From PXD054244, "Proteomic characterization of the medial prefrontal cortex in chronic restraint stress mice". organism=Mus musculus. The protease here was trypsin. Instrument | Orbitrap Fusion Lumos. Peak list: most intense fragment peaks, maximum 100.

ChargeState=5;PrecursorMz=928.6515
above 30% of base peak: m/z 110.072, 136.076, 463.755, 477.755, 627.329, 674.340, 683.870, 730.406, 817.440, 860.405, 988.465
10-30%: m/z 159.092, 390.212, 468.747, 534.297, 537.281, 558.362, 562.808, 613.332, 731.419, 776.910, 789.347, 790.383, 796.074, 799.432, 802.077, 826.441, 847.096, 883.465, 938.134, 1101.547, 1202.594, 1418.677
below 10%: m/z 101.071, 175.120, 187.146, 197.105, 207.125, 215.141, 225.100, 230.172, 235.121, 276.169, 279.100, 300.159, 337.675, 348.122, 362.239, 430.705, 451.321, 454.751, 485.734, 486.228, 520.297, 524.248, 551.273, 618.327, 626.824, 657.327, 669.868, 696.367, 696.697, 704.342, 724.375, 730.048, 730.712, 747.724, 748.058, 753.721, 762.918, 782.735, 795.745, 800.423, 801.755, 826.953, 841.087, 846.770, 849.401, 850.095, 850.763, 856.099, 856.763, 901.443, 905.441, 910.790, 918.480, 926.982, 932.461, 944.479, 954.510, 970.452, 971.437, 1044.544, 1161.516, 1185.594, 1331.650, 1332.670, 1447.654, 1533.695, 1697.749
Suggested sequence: [TMTpro]-GPVGDSHLGEIWVNSPHTASGYYTIYDSETLQADHFNTR, probability 99%
Molecular formula: C200[13C]7H301N53[15N]2O67; Theoretical neutral mass: 4638.2012 Da; Precursor error: +4.3 ppm; Matched intensity: 75%; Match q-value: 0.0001; From protein: Disco-interacting protein 2 homolog B (Dip2b, Q3UH60); Neutral mass: 4638.221 Da; Residues the ladder does not order: P2-V3, G4-D5, P16-H17, Y23-T24, I25-Y26, A33-D34
Interpreted peaks: y1+ (175.120), y2+ (276.169), y3+ (390.212), y4+ (537.281), y5+ (674.340), y5++ (337.675), y7+ (860.405), y7++ (430.705), y8+ (988.465), y9+ (1101.547), y9++ (551.273), y10+ (1202.594), y11+ (1331.650), y12+ (1418.677), y13+ (1533.695), y15++ (905.441), b1+ (362.239), b3+ (558.362), b5+ (730.406), b6+ (817.440), b7+ (954.510), b7++ (477.755), b8++ (534.297), b9++ (562.808), b10++ (627.329), b11++ (683.870), b12++ (776.910), b13++ (826.441), b14++ (883.465), b15++ (926.982), b17+++ (696.367), b18+++ (730.048), b19+++ (753.721), b20+++ (782.735), b21+++ (801.755), b22+++ (856.099), y8-H2O+ (970.452), y8-NH3+ (971.437), y8-H2O++ (485.734), y8-NH3++ (486.228), y11-H2O++ (657.327), b6-H2O+ (799.432), b7-H2O++ (468.747), b10-H2O++ (618.327), b15-NH3++ (918.480), internal-TI-CO (187.146), internal-SH-CO (197.105), internal-PH-CO (207.125), internal-TI (215.141), internal-SH (225.100), internal-PH (235.121), internal-YD (279.100), internal-LGE (300.159), imm(Q) (101.071), imm(H) (110.072), imm(Y) (136.076), imm(W) (159.092), b17+++ isotope (696.697)